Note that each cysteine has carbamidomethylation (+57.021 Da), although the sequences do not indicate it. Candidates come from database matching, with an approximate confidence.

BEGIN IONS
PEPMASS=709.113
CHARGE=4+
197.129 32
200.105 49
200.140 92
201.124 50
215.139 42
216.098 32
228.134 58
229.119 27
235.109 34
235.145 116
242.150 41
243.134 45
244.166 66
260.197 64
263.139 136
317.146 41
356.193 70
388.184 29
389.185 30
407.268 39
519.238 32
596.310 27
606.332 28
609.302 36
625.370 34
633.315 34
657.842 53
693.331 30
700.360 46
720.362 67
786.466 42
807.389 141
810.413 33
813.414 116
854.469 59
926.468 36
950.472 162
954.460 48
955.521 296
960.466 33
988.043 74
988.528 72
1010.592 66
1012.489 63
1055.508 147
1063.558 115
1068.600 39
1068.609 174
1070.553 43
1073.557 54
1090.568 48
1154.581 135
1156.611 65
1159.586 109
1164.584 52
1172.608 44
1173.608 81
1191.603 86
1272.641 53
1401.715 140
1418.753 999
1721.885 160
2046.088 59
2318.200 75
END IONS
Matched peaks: 955.521: y8, 1068.609: y9, 1159.586: y21(2+), 2318.200: y21, 988.043: y17(2+), 260.197: y2, 854.469: y7, 2046.088: y18, 1164.584: b22-H2O(2+), 317.146: b3, 625.370: y5, 388.184: b4
Suggested sequence: TSQAQSGQAPSHELETIITTQHEVLK (probable)
Chemical formula: C120H197N35O44
Calculated mass: 2832.4254 Da
Matched intensity: 20%
From protein: Protein ERGIC-53 precursor (lman1, A0AB13A3S9)
Location: 367-392
Taxon: Danio rerio
Observed mass: 2832.423 Da
Order taken from the database: T1-Q3, S6-Q8, P10-I17, T20-Q21, H22-V24, L25-K26

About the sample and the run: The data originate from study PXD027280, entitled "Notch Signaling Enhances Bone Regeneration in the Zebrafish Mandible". Biological source: Danio rerio. Sample details: material: regenerating mandible tissue. The digesting enzyme was trypsin. Data were collected on Q Exactive HF. Where isotope peaks gave a fragment's charge, it was converted to its singly charged m/z.